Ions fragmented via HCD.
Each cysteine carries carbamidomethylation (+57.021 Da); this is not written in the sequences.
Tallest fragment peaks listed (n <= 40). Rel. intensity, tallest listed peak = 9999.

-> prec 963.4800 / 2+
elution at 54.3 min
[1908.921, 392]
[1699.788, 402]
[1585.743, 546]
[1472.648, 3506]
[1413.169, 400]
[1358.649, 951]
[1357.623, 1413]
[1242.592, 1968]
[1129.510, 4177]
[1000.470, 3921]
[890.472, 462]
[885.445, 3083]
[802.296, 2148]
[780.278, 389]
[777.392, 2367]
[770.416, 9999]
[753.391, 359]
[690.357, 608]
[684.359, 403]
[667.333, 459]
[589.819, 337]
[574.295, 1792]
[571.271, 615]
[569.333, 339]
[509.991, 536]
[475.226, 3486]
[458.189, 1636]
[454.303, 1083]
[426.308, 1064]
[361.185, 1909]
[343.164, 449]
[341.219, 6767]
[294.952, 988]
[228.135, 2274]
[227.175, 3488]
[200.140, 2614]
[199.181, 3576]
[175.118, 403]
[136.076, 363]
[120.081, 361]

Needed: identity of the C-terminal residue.
It is arginine (R).

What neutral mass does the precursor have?
1924.945 Da, where the mass equals 2 times (m/z − 1.00728).

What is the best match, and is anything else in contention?
LINIDDLEDDPVVNGER
Certainty: 99%
Other candidates: -

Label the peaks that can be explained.
175.118,y1
199.181,a2
200.140,internal-IN-CO
227.175,b2
228.135,internal-IN
341.219,b3
343.164,internal-NID
361.185,y3
426.308,a4
454.303,b4
458.189,internal-NIDD
475.226,y4
569.333,b5
574.295,y5
667.333,b6-NH3
684.359,b6
753.391,y7-NH3
770.416,y7
885.445,y8
1000.470,y9
1129.510,y10
1242.592,y11
1357.623,y12
1472.648,y13
1585.743,y14
1699.788,y15

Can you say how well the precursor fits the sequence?
The calculated m/z equals 963.4762; accordingly, the error equals +4.0 ppm.